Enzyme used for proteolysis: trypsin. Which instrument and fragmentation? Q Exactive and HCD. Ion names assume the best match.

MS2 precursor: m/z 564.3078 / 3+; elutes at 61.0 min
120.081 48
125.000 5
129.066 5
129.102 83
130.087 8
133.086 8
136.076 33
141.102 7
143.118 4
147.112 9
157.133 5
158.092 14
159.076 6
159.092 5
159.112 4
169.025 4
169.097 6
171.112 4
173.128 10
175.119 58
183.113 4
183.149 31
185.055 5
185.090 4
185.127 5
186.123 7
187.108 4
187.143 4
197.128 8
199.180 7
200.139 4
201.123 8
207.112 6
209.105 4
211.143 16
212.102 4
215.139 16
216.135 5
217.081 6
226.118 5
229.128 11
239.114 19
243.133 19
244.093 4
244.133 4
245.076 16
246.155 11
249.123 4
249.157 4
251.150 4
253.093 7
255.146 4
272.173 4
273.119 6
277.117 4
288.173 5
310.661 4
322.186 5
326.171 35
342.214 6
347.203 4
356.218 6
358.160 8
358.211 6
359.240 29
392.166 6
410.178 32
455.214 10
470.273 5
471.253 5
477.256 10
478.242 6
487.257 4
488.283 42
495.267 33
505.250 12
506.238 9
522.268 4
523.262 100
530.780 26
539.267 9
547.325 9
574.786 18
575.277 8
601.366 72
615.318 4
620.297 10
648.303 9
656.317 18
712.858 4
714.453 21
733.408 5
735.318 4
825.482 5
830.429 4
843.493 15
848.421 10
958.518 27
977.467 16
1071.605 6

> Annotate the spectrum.
y1 175.119; y2 246.155; y3 359.240; y4 488.283; y5 601.366; y6 714.453; y7 843.493; y8 958.518; y9 1071.605; b2 239.114; b4 410.178; b5 523.262; b6^2 310.661; b8 848.421; b9 977.467; y1-17 158.092; y2-17 229.128; y3-17 342.214; y4-18 470.273; y4-17 471.253; y7-18 825.482; b4-18 392.166; b5-18 505.250; b5-17 506.238; a5 495.267; internal IA-28 157.133; internal TG 159.076; internal IP-28 183.149; internal IA 185.127; internal IP 211.143; internal EI-28 215.139; internal DE-28 217.081; internal EI 243.133; internal DE 245.076; internal TGN 273.119; internal PLD 326.171; internal EII 356.218; internal LDE 358.160; internal PLDE 455.214

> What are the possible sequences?
* HTGNIPLDEIIEIAR 99%

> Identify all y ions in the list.
y1, y2, y3, y4, y5, y6, y7, y8 and y9.

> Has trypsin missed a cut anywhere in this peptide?
None.